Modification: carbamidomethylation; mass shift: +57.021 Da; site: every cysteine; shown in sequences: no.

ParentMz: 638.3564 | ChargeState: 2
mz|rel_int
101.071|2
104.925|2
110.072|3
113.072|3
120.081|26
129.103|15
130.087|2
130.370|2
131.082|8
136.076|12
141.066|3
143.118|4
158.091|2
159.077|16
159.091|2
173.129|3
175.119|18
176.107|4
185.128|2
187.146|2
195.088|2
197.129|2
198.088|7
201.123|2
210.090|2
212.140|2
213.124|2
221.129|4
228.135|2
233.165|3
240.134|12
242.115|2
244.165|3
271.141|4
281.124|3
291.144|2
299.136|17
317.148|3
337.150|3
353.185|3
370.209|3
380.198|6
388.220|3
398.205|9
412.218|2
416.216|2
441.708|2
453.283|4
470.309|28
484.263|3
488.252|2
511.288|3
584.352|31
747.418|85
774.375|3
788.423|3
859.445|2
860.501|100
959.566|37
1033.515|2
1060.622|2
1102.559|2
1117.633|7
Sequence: GTGTVLYNPVVR - firm
Intensity explained: 74%; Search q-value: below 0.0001; Taxon: Verticillium dahliae; Order taken from the database: G1-T2, P9-V11
Explained peaks: 131.082 is a2, 136.076 is imm Y, 141.066 is b2-H2O, 158.091 is y1-NH3, 159.077 is b2, 173.129 is TV-CO internal, 175.119 is y1, 197.129 is PV internal, 198.088 is b3-H2O, 201.123 is TV internal, 299.136 is b4-H2O, 317.148 is b4, 388.220 is a5, 398.205 is b5-H2O, 416.216 is b5, 453.283 is y4-NH3, 470.309 is y4, 488.252 is LYNP internal, 511.288 is b6-H2O, 584.352 is y5, 747.418 is y6, 860.501 is y7, 959.566 is y8, 1060.622 is y9, 1117.633 is y10

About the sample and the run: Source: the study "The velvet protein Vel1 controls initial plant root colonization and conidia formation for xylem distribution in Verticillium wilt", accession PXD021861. The sample was obtained from Verticillium dahliae JR2. Recorded for this sample: strain: JR2; material: mycelium; medium: potato dextrose medium; time: 72 h growth; extract: GFP-Trap affinity pull-down. The sample was digested using trypsin. The spectra were recorded on Q Exactive HF. Fragment peaks have been charge-reduced to 1+ wherever their charge could be determined.